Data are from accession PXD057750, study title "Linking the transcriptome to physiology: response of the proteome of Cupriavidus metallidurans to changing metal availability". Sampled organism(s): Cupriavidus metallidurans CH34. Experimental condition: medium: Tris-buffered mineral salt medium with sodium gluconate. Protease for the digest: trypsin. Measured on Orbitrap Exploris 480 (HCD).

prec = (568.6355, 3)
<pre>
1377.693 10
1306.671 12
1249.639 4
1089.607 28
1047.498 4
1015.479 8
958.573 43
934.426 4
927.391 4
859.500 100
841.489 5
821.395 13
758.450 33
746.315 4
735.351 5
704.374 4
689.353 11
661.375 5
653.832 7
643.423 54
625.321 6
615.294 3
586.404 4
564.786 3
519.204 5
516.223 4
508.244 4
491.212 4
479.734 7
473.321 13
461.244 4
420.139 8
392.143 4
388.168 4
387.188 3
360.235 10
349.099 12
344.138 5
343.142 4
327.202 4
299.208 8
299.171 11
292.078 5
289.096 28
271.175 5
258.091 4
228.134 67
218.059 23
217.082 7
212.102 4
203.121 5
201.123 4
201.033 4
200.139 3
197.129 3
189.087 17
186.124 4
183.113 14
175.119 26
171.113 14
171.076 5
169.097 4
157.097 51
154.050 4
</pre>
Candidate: VGAVAGC(+57.02)MVTDGLIK(+57.02)R
Confidence in the match: 90%
Mods: carbamidomethylation on C7 and carbamidomethylation on K15
Mass error: -0.7 ppm
Share of listed intensity explained: 83%
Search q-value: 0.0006
Protein: Translation initiation factor IF-2 (infB, Q1LLR6)
Measured neutral mass: 1702.885 Da
Marked peaks:
859.500 → y7
228.134 → b3
643.423 → y5
157.097 → b2
958.573 → y8
758.450 → y6
289.096 → internal AGC(+57.02)
1089.607 → y9
175.119 → y1
218.059 → internal GC(+57.02)
189.087 → internal TD-CO
171.113 → internal AV
183.113 → internal VT-H2O
473.321 → y3
1306.671 → y11
349.099 → internal GC(+57.02)M
689.353 → y12++
299.171 → internal GAVA
1377.693 → y12
360.235 → y2
299.208 → a4
420.139 → internal AGC(+57.02)M
653.832 → y11++
217.082 → internal TD
625.321 → y10++
292.078 → internal C(+57.02)M
841.489 → y7-H2O
586.404 → y4
1249.639 → y10
388.168 → internal VAGC(+57.02)
201.123 → internal VT
327.202 → b4
200.139 → a3
387.188 → internal TDGL
615.294 → b7